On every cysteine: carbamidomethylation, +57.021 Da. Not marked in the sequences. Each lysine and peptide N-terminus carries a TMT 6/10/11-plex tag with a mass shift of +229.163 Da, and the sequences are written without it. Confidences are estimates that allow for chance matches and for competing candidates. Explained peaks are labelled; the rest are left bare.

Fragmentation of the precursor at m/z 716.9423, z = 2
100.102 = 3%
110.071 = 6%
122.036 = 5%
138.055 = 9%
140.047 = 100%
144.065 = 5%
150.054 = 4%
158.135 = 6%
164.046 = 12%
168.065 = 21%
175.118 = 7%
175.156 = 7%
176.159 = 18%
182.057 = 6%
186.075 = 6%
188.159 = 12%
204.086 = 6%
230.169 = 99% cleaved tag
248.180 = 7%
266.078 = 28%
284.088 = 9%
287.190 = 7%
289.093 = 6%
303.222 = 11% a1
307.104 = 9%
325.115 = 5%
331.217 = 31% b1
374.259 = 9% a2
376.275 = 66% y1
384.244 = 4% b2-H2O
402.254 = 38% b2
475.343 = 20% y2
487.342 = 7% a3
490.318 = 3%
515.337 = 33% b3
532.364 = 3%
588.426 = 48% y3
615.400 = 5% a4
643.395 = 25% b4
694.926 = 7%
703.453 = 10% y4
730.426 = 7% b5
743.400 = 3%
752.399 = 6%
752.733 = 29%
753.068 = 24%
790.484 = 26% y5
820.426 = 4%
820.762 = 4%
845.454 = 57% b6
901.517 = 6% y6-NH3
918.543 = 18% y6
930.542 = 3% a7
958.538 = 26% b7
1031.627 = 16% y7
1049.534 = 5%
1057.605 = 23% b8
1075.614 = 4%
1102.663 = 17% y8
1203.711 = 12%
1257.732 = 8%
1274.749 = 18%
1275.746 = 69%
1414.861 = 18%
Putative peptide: TALQSDLVK - firm, 99%
Elemental formula: C58[13C]8H115N13[15N]2O19
Monoisotopic mass: 1431.8703 Da
Matched intensity: 54%
Measured neutral mass: 1431.870 Da
Stretches of unproven order: none

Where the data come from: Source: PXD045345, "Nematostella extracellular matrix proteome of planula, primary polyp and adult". The sample originates from Nematostella vectensis. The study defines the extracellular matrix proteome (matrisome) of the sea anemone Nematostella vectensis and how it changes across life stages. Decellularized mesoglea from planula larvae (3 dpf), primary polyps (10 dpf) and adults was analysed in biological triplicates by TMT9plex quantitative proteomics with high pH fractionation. Sample details: material: decellularized mesoglea (extracellular matrix). Protease for the digest: trypsin. Spectra from Q Exactive.